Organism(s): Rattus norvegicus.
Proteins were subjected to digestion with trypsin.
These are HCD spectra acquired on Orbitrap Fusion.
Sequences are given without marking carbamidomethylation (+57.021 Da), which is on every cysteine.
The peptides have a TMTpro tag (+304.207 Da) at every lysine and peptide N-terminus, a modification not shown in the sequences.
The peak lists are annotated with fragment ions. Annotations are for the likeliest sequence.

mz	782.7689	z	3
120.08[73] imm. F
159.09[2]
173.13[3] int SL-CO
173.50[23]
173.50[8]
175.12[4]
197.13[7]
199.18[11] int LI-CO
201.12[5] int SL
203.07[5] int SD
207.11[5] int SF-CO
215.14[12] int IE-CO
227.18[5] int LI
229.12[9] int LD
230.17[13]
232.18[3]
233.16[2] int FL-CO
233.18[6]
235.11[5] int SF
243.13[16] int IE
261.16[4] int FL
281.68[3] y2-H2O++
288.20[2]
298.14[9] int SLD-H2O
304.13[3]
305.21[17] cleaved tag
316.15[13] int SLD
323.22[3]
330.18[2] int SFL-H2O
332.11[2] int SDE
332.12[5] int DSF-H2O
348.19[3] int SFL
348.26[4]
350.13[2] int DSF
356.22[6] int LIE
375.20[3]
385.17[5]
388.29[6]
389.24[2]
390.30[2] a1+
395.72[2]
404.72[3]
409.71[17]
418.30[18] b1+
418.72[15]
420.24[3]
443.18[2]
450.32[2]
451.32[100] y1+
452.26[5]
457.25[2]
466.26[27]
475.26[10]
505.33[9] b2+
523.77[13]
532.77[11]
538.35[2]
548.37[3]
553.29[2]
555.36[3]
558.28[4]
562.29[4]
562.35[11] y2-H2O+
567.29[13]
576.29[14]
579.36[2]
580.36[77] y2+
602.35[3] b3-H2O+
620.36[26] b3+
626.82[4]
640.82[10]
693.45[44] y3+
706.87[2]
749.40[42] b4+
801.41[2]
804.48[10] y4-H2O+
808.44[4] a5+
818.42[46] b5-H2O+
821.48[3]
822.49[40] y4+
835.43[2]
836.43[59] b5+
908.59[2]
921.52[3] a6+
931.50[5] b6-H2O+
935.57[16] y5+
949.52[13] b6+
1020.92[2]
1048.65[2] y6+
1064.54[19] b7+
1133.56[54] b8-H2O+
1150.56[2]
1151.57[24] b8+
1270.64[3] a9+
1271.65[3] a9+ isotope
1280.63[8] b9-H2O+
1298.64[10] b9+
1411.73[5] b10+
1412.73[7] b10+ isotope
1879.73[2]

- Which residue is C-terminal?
  Lysine, symbol K.

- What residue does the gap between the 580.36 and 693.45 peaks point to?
  The gap is 113.09, which matches leucine or isoleucine (L/I), residue mass 113.08.

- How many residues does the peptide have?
  It has 15 residues.

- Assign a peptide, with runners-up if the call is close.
  LSDESLDSFLIELEK
Posterior probability: 99%

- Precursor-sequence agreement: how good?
  Calc. m/z 782.7694, error -0.6 ppm.

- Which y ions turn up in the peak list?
  y1, y2, y3, y4, y5 and y6.